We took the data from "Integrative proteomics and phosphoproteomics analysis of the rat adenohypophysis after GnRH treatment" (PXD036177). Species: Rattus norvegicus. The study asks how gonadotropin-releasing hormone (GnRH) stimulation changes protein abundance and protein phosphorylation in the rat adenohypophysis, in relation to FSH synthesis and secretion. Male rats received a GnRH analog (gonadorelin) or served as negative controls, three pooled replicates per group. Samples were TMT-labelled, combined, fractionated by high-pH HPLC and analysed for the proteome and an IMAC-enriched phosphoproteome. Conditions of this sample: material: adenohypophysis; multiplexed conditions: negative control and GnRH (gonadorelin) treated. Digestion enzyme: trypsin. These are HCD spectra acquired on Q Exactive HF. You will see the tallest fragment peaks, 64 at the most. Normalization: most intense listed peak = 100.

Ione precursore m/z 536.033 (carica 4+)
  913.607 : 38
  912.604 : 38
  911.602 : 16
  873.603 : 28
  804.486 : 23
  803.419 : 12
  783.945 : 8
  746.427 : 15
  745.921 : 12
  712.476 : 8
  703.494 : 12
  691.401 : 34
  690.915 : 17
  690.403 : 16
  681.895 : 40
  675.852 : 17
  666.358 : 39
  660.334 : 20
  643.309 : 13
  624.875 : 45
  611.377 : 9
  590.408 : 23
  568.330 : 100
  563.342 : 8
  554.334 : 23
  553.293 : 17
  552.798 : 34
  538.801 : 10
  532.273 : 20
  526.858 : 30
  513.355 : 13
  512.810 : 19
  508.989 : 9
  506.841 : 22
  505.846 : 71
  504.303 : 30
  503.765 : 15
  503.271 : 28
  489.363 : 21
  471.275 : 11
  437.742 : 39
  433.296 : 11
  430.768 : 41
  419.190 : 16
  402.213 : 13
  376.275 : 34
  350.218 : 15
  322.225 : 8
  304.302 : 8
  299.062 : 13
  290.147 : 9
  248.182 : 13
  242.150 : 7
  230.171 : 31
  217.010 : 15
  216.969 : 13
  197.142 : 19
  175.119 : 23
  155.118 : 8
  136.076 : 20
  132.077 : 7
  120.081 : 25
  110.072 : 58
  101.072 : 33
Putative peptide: [TMT6plex]-IHAAHDMVYTLQLEDR
Probability correct: 0.98
Also possible: nothing close
Modifications: a TMT 6/10/11-plex tag on the N-terminus | Elemental formula: C91[13C]4H150N25[15N]O28S | Calculated mass: 2140.0938 Da | Explained intensity: 23% | Cleavages seen: 7 of 15 | Precursor neutral mass: 2140.103 Da | Stretches of unproven order: I1-D6, M7-V8, Y9-L11
Assigned peaks: 175.119 = y(1), 290.147 = y(2), 419.190 = y(3), 532.273 = y(4), 660.334 = y(5), 437.742 = b(6)++, 552.798 = b(8)++, 643.309 = y(5)-NH3, 675.852 = b(10)-H2O++, 101.072 = imm. Q, 110.072 = imm. H, 136.076 = imm. Y, 230.171 = whole tag